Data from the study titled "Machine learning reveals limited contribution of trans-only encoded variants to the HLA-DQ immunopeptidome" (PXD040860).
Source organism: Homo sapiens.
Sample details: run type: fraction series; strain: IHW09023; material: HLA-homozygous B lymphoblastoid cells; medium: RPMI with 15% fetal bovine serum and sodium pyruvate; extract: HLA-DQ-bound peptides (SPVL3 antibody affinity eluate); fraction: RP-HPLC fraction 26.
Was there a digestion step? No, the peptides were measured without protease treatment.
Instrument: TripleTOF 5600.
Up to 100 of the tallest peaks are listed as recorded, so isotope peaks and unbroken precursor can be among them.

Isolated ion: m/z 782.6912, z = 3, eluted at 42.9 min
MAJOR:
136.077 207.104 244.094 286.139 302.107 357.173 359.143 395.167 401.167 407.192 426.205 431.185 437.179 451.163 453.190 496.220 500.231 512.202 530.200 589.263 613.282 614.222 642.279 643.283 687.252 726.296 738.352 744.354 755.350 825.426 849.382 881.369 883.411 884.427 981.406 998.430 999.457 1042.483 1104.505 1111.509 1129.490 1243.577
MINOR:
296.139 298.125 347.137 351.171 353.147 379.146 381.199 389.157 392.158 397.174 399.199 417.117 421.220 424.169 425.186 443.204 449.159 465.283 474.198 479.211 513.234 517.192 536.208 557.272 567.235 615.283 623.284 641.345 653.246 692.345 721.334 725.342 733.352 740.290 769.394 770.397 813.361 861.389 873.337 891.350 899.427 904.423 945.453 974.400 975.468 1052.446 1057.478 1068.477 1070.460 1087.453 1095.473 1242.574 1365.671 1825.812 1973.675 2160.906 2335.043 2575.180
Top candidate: NPTEAELQDMINEVDADGNGTI
Chance of being right: 90%
Modified residues: none
Calculated monoisotopic mass: 2345.0329 Da
Mass error: +8.0 ppm
Cleavages seen: 8 of 21
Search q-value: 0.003
Interpreted peaks: 244.094 internal ADG, 286.139 internal VDA, 357.173 internal LQD, 401.167 internal VDAD, 424.169 b4-H2O, 425.186 b4-NH3, 431.185 internal TEAE, 474.198 internal DMIN, 496.220 b5-NH3, 513.234 b5, 642.279 b6, 643.283 b6 M+1, 738.352 b7-NH3, 755.350 b7, 861.389 y9, 883.411 b8, 884.427 b8 M+1, 981.406 b9-NH3, 998.430 b9, 1087.453 y11-NH3, 1104.505 y11, 1111.509 b10-H2O, 1129.490 b10, 1242.574 b11, 1243.577 b11 M+1